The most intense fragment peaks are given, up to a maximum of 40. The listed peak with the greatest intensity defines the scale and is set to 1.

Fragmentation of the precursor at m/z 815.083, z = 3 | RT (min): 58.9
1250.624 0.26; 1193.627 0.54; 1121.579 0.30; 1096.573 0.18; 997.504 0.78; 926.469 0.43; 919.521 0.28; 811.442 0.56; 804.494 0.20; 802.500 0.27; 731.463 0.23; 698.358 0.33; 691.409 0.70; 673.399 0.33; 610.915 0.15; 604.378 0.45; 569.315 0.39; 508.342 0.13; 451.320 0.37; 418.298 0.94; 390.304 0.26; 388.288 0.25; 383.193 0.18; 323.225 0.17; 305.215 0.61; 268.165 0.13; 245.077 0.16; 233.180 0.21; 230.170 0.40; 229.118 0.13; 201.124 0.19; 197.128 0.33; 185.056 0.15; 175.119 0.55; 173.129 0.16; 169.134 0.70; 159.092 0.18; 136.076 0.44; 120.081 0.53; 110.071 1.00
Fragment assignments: 175.119 = y1, 569.315 = y5, 698.358 = y6, 811.442 = y7, 926.469 = y8, 997.504 = y9, 1096.573 = y10, 1193.627 = y11, 418.298 = b1, 604.378 = b2, 691.409 = b3, 804.494 = b4, 919.521 = b5, 1121.579 = b7, 1250.624 = b8, 673.399 = b3-H2O, 390.304 = a1, 169.134 = internal PV-CO, 173.129 = internal SL-CO, 197.128 = internal PV, 201.124 = internal SL, 229.118 = internal LD, 245.077 = internal DE, 268.165 = internal PVA, 383.193 = internal PVAD, 110.071 = imm. H, 159.092 = imm. W, 305.215 = tag ion
Possible identities: {"(+304.21)-LWSLDSDEPVADIEGHTVR": "near certain, 99%"}
Modified residues: a TMTpro tag on the N-terminus
Molecular formula: C101[13C]7H168N26[15N]2O36
Calculated mass: 2442.2352 Da
Intensity explained: 77%
Bond coverage: 14 of 18
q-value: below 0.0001
From protein: U4/U6 small nuclear ribonucleoprotein Prp4 (PRPF4, O43172)

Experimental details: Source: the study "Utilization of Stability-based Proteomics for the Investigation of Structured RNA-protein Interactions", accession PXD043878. Taxonomy: Homo sapiens. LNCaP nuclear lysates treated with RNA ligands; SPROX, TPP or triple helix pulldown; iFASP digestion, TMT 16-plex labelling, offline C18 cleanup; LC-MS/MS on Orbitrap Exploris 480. Recorded for this sample: strain: LNCaP; material: nuclear lysate. The digesting enzyme was trypsin. Which instrument and fragmentation? Orbitrap Exploris 480 and HCD.